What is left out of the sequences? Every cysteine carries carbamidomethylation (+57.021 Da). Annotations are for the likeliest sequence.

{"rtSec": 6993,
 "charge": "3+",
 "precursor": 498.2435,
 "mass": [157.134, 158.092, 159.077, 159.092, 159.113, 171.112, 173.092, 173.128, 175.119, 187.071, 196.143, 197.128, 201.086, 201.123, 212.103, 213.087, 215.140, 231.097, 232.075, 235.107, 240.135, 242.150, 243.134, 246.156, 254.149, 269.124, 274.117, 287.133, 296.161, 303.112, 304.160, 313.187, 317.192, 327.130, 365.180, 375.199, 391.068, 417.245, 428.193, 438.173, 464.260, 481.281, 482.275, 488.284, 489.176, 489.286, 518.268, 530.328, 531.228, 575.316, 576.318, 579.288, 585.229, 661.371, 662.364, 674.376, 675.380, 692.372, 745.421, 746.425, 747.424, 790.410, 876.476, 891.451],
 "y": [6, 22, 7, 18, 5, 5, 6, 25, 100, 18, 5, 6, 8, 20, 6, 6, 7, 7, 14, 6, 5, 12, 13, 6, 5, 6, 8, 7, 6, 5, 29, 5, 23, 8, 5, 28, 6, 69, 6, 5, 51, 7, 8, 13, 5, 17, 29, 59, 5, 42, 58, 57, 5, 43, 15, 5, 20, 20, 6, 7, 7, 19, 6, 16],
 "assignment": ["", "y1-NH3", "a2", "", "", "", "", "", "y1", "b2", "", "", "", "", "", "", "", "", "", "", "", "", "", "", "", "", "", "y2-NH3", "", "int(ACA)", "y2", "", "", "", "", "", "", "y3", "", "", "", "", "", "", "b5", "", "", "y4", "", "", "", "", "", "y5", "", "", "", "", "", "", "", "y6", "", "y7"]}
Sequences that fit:
  ADACALTEMLLER, probability 99%
Elemental formula: C61H105N17O22S2 | Precursor mass error: +1.7 ppm | Explained intensity: 37% | Cleavages seen: 9 of 12 | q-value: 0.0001

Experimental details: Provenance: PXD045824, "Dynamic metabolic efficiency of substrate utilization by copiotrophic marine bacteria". Organisms in this study: Alteromonas macleodii and Ruegeria pomeroyi DSS-3. Sample conditions: strain: DSS-3; material: cells; medium: acetate. Protease: trypsin. Mass spectrometer: Orbitrap Fusion.